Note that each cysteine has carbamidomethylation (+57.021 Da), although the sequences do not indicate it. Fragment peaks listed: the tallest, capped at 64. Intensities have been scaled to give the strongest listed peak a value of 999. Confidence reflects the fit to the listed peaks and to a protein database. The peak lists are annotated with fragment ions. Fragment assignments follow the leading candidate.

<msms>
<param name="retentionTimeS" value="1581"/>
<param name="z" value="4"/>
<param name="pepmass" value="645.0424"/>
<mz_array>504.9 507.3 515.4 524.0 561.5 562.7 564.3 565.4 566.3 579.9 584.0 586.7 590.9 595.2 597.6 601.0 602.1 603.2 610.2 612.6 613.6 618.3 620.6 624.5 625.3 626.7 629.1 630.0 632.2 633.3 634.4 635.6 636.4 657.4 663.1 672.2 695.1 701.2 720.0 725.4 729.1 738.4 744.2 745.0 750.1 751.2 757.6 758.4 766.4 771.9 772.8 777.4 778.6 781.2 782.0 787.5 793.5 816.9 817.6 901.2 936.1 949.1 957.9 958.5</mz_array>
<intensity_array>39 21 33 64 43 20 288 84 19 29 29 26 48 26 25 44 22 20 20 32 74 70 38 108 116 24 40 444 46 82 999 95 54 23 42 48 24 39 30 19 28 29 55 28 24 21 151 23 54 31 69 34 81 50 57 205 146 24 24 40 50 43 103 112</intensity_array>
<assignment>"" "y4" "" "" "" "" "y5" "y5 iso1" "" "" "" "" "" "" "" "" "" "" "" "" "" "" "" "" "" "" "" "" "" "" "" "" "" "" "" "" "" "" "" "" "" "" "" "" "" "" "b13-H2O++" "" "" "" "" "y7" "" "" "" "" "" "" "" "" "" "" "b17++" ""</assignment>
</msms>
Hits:
1. SIEM(+15.99)HHEQLAEATPGDNVGFNVK and a calcium ion in place of two protons (+37.947 Da), position not fixed by the fragments (85%)
2. none of these (15%)

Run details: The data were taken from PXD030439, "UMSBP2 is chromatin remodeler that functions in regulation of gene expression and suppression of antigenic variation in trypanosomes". The material is from Trypanosoma brucei. Sample details: material: cell lysate; treatment: affinity pull-down with TbUMSBP2 bait; extract: high-salt eluate, SDS-PAGE gel band, tryptic digest. Proteins were cut into peptides with trypsin. These are CID spectra acquired on LTQ Orbitrap. Fragment masses are of low resolution, good to about 0.5 m/z.